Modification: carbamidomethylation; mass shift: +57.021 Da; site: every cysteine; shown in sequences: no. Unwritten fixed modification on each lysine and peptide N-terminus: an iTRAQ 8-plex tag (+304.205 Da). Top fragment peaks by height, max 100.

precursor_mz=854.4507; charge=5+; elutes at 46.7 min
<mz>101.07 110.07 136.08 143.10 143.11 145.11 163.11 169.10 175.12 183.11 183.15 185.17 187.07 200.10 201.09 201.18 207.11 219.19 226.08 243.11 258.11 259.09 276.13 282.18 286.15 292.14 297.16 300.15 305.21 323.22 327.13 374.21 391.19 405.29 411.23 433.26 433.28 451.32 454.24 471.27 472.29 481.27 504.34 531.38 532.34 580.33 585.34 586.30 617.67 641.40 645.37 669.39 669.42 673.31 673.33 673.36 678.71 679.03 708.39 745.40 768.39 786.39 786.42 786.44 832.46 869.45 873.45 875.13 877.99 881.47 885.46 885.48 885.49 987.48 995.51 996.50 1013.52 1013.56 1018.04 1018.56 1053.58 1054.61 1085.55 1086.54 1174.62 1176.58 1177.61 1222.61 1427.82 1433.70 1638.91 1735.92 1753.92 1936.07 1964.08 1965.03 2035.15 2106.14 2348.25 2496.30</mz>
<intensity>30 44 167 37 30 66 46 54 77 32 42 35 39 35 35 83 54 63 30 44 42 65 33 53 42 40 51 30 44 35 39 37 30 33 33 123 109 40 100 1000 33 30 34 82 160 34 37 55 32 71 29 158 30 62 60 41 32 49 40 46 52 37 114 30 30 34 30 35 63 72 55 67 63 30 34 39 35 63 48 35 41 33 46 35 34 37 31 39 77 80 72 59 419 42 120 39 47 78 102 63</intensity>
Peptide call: QVHPDKNPNDPLAAQNFQVLGEAYQVLSDPAQR - 99%
Elemental formula: C174[13C]14H295N53[15N]2O58
Mass error: -1.5 ppm
Matched intensity: 64%
Explained peaks: 175.12: y1 | 374.21: y3 | 471.27: y4 | 586.30: y5 | 673.33: y6 | 786.42: y7 | 885.48: y8 | 1433.70: y13 | 433.28: b1 | 532.34: b2 | 669.39: b3 | 881.47: b5 | 1427.82: b7 | 1638.91: b9 | 1753.92: b10 | 617.67: b11(3+) | 1964.08: b12 | 2035.15: b13 | 679.03: b13(3+) | 2106.14: b14 | 1053.58: b14(2+) | 745.40: b15(3+) | 2348.25: b16 | 1174.62: b16(2+) | 832.46: b17(3+) | 875.13: b18(3+) | 286.15: y2-NH3 | 454.24: y4-NH3 | 768.39: y7-H2O | 995.51: y9-H2O | 996.50: y9-NH3 | 1735.92: b10-H2O | 504.34: a2 | 641.40: a3 | 1936.07: a12 | 169.10: int(PA) | 187.07: int(GE) | 200.10: int(AQ) | 201.09: int(EA) | 243.11: int(QN) | 276.13: int(FQ) | 300.15: int(LGE) | 481.27: int(PLAAQ) | 110.07: imm H | 136.08: imm Y | 305.21: intact tag

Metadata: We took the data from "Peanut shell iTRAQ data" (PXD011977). The sample comes from Arachis hypogaea. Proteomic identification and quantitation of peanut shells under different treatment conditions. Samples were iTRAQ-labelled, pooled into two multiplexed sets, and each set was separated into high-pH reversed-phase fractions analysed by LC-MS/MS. The sample: run type: fraction series; material: shell; extract: high-pH reversed-phase peptide fraction; itraq channels: mixed treatment conditions. Proteins were proteolysed with trypsin. For these measurements the instrument was TripleTOF 5600.